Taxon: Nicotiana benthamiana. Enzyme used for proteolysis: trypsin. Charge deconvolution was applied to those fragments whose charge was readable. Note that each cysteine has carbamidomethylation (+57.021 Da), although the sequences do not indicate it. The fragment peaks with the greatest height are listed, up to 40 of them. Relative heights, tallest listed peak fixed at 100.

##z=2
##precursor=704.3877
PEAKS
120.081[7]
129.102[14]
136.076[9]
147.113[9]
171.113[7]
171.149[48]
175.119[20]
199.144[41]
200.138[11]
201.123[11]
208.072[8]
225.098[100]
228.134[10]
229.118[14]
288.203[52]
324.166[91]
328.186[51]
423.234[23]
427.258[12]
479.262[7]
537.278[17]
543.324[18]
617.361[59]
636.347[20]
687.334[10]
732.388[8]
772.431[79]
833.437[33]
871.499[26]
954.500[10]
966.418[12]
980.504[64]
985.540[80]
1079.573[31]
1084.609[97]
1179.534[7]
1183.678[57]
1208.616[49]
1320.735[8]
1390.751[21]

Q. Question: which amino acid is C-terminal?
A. R, that is, arginine.

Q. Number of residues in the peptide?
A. Its length is 14 residues.

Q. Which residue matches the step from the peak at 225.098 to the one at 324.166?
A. With a residue mass of 99.068, valine (V) matches the gap of 99.068.

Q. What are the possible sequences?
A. SHVVNVGATPGLTR
Probability: 99%

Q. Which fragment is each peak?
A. 171.113 -> internal GL, 171.149 -> internal VV-CO, 175.119 -> y1, 199.144 -> internal VV, 225.098 -> b2, 228.134 -> internal VGA, 324.166 -> b3, 423.234 -> b4, 537.278 -> b5, 543.324 -> y5, 636.347 -> b6, 772.431 -> y8, 871.499 -> y9, 985.540 -> y10, 1084.609 -> y11, 1183.678 -> y12, 1320.735 -> y13

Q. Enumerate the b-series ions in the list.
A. b2, b3, b4, b5 and b6.